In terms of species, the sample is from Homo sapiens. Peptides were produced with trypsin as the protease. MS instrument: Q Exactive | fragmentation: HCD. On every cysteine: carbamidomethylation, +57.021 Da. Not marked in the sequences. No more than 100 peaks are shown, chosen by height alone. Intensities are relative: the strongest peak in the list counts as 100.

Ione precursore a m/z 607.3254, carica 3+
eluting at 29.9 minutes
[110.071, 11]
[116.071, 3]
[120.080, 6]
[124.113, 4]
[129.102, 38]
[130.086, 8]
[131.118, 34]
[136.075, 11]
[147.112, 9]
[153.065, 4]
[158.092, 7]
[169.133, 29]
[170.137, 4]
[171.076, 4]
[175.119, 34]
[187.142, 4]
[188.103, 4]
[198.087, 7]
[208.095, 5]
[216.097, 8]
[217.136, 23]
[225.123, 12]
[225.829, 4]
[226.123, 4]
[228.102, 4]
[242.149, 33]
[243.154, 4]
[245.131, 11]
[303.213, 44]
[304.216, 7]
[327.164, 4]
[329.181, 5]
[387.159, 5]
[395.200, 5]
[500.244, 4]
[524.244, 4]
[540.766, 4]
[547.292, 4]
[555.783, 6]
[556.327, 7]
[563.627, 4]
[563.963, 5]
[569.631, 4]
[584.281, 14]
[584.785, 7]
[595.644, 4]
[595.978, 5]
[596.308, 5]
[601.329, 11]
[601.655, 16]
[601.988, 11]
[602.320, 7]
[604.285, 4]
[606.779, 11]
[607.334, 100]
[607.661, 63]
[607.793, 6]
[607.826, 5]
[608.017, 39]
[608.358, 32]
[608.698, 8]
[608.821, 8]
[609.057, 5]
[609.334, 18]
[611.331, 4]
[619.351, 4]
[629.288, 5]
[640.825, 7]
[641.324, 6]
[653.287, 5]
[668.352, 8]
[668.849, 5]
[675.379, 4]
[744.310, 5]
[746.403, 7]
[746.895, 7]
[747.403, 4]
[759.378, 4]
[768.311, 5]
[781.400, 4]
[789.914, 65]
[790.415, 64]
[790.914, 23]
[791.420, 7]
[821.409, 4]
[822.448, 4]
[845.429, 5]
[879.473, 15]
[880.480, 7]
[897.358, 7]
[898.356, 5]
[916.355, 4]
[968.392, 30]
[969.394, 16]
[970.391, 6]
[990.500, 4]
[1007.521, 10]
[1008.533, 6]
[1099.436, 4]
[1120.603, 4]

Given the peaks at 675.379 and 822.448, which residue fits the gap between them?
The observed gap, 147.069, agrees with the residue mass of phenylalanine (F), 147.068.

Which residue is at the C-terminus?
Arginine, R.

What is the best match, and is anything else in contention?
{"LQSGVNTLQGFKEDKR": "high"}

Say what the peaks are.
789.91 y14++; 790.42 y14++ iso1; 303.21 y2+; 175.12 y1+; 242.15 b2+; 790.91 y14++ iso2; 601.66 precursor-NH3+++; 879.47 y7+; 225.12 b2-NH3+; 601.99 precursor-NH3+++ iso1; 601.33 precursor-H2O+++; 1007.52 y8+; 216.10 internal QS; 668.35 y11++; 304.22 y2+ iso1; 602.32 precursor-NH3+++ iso2; 198.09 internal QS-H2O; 746.40 y13++; 880.48 y7+ iso1; 158.09 y1-NH3+; 791.42 y14++ iso3; 120.08 F immonium; 329.18 b3+; 668.85 y11++ iso1; 845.43 y15-NH3++; 990.50 y8-NH3+; 1120.60 y9+; 781.40 y14-NH3++; 569.63 y15+++; 611.33 y10++; 243.15 b2+ iso1; 675.38 y5+; 188.10 internal QS-CO; 759.38 b14++; 547.29 y4+; 822.45 y6+
Probably co-isolated: LMAEDEEGYR/2 at m/z 606.76, with 245.13 b2+; 395.20 y3+; 524.24 y4+; 653.29 y5+; 768.31 y6+; 897.36 y7+; 968.39 y8+; 1099.44 y9+